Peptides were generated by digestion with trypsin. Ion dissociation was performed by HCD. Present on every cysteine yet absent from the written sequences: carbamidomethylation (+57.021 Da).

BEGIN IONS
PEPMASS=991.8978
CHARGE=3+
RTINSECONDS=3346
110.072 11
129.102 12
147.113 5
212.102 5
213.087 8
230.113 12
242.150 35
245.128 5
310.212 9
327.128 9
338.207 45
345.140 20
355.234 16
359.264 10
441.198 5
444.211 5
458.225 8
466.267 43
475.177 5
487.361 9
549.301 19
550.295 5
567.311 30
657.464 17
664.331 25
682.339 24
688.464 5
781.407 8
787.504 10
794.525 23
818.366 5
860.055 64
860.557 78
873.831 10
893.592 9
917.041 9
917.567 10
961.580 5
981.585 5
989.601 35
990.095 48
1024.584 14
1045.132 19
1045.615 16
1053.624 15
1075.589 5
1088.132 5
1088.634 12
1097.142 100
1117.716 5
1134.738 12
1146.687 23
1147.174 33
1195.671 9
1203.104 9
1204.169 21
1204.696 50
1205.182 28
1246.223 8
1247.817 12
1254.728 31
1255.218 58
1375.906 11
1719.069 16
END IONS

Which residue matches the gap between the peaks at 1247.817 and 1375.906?
The gap comes to 128.089. The residue that fits is lysine (K), residue mass 128.095.

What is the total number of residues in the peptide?
27 residues in total.

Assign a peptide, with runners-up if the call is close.
[Gln->pyro-Glu]-QLLQTDVSQGSDPFVKIQLVHGLKLVK (prob. 0.99)

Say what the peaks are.
Imm-H 110.072, y1-H2O 129.102, y1 147.113, int QT-H2O 212.102, int DP 213.087, int QT 230.113, int LQ 242.150, int PF 245.128, a3 310.212, int QTD-H2O 327.128, b3 338.207, int QTD 345.140, int LLQ 355.234, y3 359.264, int QTDV 444.211, int LQTD 458.225, b4 466.267, y4 487.361, b5-H2O 549.301, b5-NH3 550.295, b5 567.311, y6 657.464, b6-H2O 664.331, b6 682.339, y12++ 688.464, b7 781.407, y7 794.525, y15++ 860.055, y15++ iso1 860.557, y8 893.592, y16++ 917.567, y18++ 989.601, y18++ iso1 990.095, y19++ 1053.624, y20-H2O++ 1088.132, y20-NH3++ 1088.634, y20++ 1097.142, y10-NH3 1117.716, y10 1134.738, y21++ 1146.687, y22-NH3++ 1195.671, y22++ 1204.169, y11 1247.817, y23++ 1254.728, y12 1375.906

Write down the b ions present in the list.
b3, b4, b5, b6 and b7.

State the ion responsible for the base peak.
The ion y20++ accounts for m/z 1097.142: the last 20 residues (SQGSDPFVKIQLVHGLKLVK), charge 2+.